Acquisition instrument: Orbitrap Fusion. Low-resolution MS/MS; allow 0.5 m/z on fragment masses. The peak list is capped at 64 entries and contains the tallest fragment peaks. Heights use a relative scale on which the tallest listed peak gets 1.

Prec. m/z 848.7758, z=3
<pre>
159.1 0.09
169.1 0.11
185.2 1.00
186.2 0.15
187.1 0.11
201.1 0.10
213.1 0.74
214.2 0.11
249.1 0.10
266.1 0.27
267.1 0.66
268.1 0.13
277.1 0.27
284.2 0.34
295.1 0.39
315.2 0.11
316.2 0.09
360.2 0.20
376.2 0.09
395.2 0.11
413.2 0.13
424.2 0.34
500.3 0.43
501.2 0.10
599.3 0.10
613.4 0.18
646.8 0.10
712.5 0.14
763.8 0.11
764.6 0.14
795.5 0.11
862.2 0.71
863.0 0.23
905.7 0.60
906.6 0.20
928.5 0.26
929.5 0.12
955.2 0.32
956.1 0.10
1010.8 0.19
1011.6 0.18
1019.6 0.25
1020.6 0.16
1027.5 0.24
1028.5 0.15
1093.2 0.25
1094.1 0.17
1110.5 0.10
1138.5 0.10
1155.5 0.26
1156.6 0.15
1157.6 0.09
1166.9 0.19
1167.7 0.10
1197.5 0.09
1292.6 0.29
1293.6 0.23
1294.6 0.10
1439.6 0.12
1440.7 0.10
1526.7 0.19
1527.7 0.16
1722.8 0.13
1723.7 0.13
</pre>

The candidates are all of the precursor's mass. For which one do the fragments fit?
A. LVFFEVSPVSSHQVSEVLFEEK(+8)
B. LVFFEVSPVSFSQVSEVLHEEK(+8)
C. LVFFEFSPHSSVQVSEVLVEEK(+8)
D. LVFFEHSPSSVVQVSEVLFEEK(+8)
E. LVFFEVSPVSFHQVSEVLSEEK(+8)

E, that is, LVFFEVSPVSFHQVSEVLSEEK(+8).

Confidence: 99%
Fragment assignments: a2 (185.2); b2 (213.1); y15^2 (862.2); y2-NH3 (267.1); y16^2 (905.7); y4 (500.3); y2 (284.2); y17^2 (955.2); y11 (1292.6); y2-H2O (266.1); y8 (928.5); y10 (1155.5); y19^2 (1093.2); y18^2 (1019.6); y9 (1027.5); y11 13C (1293.6); b3 (360.2); y20^2 (1166.9); y13 (1526.7); y5 (613.4); y13 13C (1527.7); y10 13C (1156.6); y9 13C (1028.5); y6 (712.5); y15 13C (1723.7); y15 (1722.8); y3 (413.2); y12 (1439.6); y8 13C (929.5); y13^2 (763.8); y3-H2O (395.2); y10-NH3 (1138.5); y4 13C (501.2); y12 13C (1440.7); y11^2 (646.8)